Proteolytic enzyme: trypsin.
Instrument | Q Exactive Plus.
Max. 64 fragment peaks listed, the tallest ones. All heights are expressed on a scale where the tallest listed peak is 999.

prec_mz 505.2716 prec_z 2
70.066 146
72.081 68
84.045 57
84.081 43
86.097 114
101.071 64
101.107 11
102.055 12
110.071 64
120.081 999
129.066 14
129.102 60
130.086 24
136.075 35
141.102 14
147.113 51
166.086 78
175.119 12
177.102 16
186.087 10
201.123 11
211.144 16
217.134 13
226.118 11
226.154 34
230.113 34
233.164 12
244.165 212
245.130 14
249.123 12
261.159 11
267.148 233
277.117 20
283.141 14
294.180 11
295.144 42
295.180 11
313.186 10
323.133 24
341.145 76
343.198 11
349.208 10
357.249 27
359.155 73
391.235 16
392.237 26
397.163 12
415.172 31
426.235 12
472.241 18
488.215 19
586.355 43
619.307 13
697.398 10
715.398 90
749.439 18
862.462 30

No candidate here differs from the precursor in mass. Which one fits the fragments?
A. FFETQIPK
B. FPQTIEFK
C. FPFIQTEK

A, sequence FFETQIPK.

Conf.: confident
Matched peaks:
- y1, 147.113
- y2, 244.165
- y3, 357.249
- y5, 586.355
- y6, 715.398
- y7, 862.462
- b2, 295.144
- y1-H2O, 129.102
- y1-NH3, 130.086
- y2-H2O, 226.154
- a2, 267.148
- internal-IP, 211.144
- internal-TQ, 230.113
- internal-FE-CO, 249.123
- internal-FE, 277.117
- internal-ETQ-H2O, 341.145
- internal-TQI, 343.198
- internal-ETQ, 359.155
- internal-ETQI, 472.241
- P immonium, 70.066
- E-H2O immonium, 84.045
- K-NH3 immonium, 84.081
- L/I immonium, 86.097
- Q immonium, 101.071
- K immonium, 101.107
- E immonium, 102.055
- F immonium, 120.081